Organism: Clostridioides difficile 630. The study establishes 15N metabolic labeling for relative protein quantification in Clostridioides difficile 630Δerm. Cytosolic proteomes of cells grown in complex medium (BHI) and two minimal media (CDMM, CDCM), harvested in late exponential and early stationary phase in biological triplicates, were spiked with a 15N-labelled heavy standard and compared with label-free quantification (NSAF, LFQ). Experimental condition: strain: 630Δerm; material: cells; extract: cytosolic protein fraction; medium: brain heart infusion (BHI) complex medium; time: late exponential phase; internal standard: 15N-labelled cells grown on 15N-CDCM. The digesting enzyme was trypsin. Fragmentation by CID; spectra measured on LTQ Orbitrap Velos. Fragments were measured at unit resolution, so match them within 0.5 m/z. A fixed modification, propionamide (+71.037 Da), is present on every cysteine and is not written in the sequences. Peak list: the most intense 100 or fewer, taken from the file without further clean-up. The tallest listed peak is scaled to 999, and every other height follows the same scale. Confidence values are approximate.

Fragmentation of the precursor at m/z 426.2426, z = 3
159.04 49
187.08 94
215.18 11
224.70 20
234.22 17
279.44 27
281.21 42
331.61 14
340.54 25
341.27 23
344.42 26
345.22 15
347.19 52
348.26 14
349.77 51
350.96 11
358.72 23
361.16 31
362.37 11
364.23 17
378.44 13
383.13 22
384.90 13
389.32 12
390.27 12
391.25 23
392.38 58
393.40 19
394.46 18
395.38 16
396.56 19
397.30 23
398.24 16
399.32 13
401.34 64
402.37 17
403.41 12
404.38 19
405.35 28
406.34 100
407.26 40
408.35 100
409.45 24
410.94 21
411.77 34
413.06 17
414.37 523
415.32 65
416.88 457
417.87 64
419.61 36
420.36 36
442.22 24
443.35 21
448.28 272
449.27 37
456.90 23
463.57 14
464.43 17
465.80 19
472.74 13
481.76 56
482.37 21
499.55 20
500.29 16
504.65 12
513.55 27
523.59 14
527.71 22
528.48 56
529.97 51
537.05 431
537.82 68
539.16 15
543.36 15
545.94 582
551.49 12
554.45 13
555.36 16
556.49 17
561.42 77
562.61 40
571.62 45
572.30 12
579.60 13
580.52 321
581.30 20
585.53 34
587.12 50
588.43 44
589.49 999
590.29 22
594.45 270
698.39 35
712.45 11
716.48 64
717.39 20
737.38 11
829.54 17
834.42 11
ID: VSQKDGTITLSK - near certain
Theoretical neutral mass: 1275.7034 Da
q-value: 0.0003
Organism: Clostridioides difficile
Neutral mass: 1275.706 Da
Peaks accounted for: 589.49 y11(2+), 545.94 y10(2+), 537.05 y10-H2O(2+), 580.52 y11-H2O(2+), 448.28 y4, 406.34 b8-H2O(2+), 187.08 b2, 561.42 y5, 716.48 b7, 481.76 y9(2+), 347.19 y3, 449.27 y4 M+1, 698.39 b7-H2O, 717.39 b7 M+1